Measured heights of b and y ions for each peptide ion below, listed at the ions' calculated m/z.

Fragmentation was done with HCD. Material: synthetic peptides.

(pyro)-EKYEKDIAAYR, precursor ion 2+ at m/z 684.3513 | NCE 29
```
175.119 = 210 y1
240.134 = 450 b2
338.182 = 130 y2
403.198 = 320 b3
409.219 = 220 y3
418.735 = 80 y7(2+)
480.257 = 539 y4
532.240 = 440 b4
564.788 = 480 y9(2+)
593.341 = 619 y5
660.335 = 260 b5
708.367 = 999 y6
775.362 = 220 b6
836.462 = 729 y7
888.446 = 190 b7
959.483 = 100 b8
965.505 = 460 y8
1030.520 = 80 b9
1128.568 = 270 y9
1193.584 = 80 b10
```

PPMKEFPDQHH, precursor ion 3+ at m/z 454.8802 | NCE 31
```
156.077 = 999 y1
195.113 = 30 b2
292.149 = 40 b5(2+)
293.136 = 100 y2
317.141 = 340 y5(2+)
326.153 = 20 b3
365.683 = 120 b6(2+)
390.675 = 40 y6(2+)
414.210 = 20 b7(2+)
421.194 = 120 y3
454.248 = 130 b4
471.723 = 20 b8(2+)
519.244 = 120 y8(2+)
536.221 = 180 y4
583.291 = 90 b5
584.764 = 80 y9(2+)
604.282 = 70 b10(2+)
633.274 = 809 y5
730.359 = 100 b6
780.342 = 110 y6
909.385 = 60 y7
942.439 = 30 b8
1037.480 = 70 y8
1070.498 = 30 b9
1168.520 = 20 y9
```

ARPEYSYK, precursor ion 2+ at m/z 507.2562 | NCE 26
```
147.113 = 679 y1
228.146 = 230 b2
310.176 = 330 y2
352.672 = 70 b6(2+)
393.687 = 90 y6(2+)
397.208 = 130 y3
454.241 = 290 b4
560.271 = 220 y4
617.304 = 210 b5
704.336 = 829 b6
786.367 = 480 y6
867.400 = 999 b7
```

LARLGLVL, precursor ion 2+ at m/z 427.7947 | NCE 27
```
132.102 = 669 y1
185.128 = 10 b2
231.170 = 220 y2
312.713 = 70 b6(2+)
341.230 = 50 b3
362.247 = 50 b7(2+)
454.314 = 20 b4
511.335 = 100 b5
624.419 = 999 b6
670.461 = 40 y6
723.488 = 709 b7
741.498 = 40 y7
```

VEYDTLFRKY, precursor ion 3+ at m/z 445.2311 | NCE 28
```
182.081 = 40 y1
229.118 = 230 b2
307.176 = 10 y4(2+)
310.176 = 30 y2
363.719 = 20 y5(2+)
414.242 = 230 y6(2+)
466.277 = 70 y3
471.756 = 240 y7(2+)
553.287 = 999 y8(2+)
613.346 = 330 y4
617.809 = 699 y9(2+)
726.430 = 170 y5
827.477 = 240 y6
942.504 = 260 y7
```

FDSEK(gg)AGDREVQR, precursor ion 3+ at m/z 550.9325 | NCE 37
```
175.119 = 180 y1
263.103 = 180 b2
303.178 = 30 y2
344.198 = 160 y5(2+)
350.135 = 20 b3
401.712 = 20 y6(2+)
402.246 = 70 y3
430.223 = 110 y7(2+)
465.741 = 270 y8(2+)
531.289 = 60 y4
586.810 = 300 y9(2+)
651.331 = 160 y10(2+)
687.390 = 60 y5
694.847 = 999 y11(2+)
752.361 = 659 y12(2+)
```

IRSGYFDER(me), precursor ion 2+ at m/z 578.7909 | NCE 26
```
189.135 = 90 y1
270.192 = 30 b2
318.177 = 999 y2
724.378 = 10 b6
800.357 = 20 y6
839.405 = 909 b7
887.389 = 90 y7
968.447 = 60 b8
```

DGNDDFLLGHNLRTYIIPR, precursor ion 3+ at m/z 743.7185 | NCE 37
```
173.056 = 120 b2
175.119 = 170 y1
272.172 = 250 y2
287.099 = 100 b3
385.256 = 70 y3
402.126 = 110 b4
459.780 = 30 y7(2+)
498.340 = 40 y4
516.322 = 40 y8(2+)
517.153 = 60 b5
573.343 = 110 y9(2+)
641.873 = 190 y10(2+)
661.403 = 70 y5
664.221 = 20 b6
670.383 = 999 y11(2+)
726.925 = 979 y12(2+)
762.451 = 150 y6
783.467 = 589 y13(2+)
857.002 = 420 y14(2+)
914.515 = 210 y15(2+)
972.029 = 140 y16(2+)
1029.050 = 20 y17(2+)
```

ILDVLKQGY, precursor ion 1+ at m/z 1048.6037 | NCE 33
```
182.081 = 40 y1
227.175 = 200 b2
342.202 = 999 b3
367.161 = 80 y3
441.271 = 579 b4
495.256 = 360 y4
554.355 = 120 b5
608.340 = 100 y5
682.450 = 20 b6
707.409 = 30 y6
810.508 = 200 b7
867.530 = 50 b8
```

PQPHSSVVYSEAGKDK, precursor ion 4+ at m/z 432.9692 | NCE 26
```
147.113 = 110 y1
224.132 = 50 y4(2+)
226.119 = 360 b2
230.619 = 300 b4(2+)
259.650 = 390 y5(2+)
262.140 = 140 y2
274.135 = 190 b5(2+)
317.651 = 170 b6(2+)
324.172 = 20 y6(2+)
332.838 = 10 y9(3+)
367.185 = 549 b7(2+)
367.688 = 350 y7(2+)
390.235 = 40 y3
416.719 = 769 b8(2+)
447.256 = 739 y4
449.219 = 260 y8(2+)
460.230 = 200 b4
469.569 = 50 y13(3+)
489.912 = 20 b14(3+)
498.251 = 270 b9(2+)
498.753 = 410 y9(2+)
501.919 = 290 y14(3+)
518.293 = 999 y5
528.255 = 60 b15(3+)
541.767 = 150 b10(2+)
548.288 = 140 y10(2+)
591.804 = 100 y11(2+)
606.288 = 80 b11(2+)
634.294 = 50 b6
635.320 = 120 y12(2+)
647.336 = 340 y6
703.849 = 50 y13(2+)
733.363 = 240 b7
734.368 = 649 y7
832.431 = 310 b8
897.431 = 340 y8
995.495 = 40 b9
996.500 = 100 y9
1082.526 = 10 b10
```

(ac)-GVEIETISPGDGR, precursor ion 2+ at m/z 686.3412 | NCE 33
```
175.119 = 250 y1
199.108 = 370 b2
232.140 = 609 y2
328.150 = 999 b3
347.167 = 100 y3
404.189 = 40 y4
441.234 = 430 b4
501.242 = 470 y5
570.277 = 100 b5
588.274 = 739 y6
671.325 = 40 b6
701.358 = 230 y7
802.405 = 340 y8
931.448 = 410 y9
1044.532 = 110 y10
```

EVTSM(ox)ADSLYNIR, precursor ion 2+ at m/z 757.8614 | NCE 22
```
175.119 = 190 y1
229.118 = 150 b2
288.203 = 130 y2
330.166 = 110 b3
402.246 = 320 y3
417.198 = 50 b4
549.766 = 170 y9(2+)
564.233 = 90 b5
565.309 = 430 y4
593.282 = 250 y10(2+)
635.271 = 120 b6
643.806 = 999 y11(2+)
678.393 = 150 y5
693.340 = 50 y12(2+)
750.297 = 60 b7
765.425 = 320 y6
837.329 = 30 b8
880.452 = 470 y7
950.414 = 70 b9
951.489 = 639 y8
1098.525 = 270 y9
1113.477 = 50 b10
1185.557 = 270 y10
1227.520 = 40 b11
1286.604 = 250 y11
1340.604 = 60 b12
```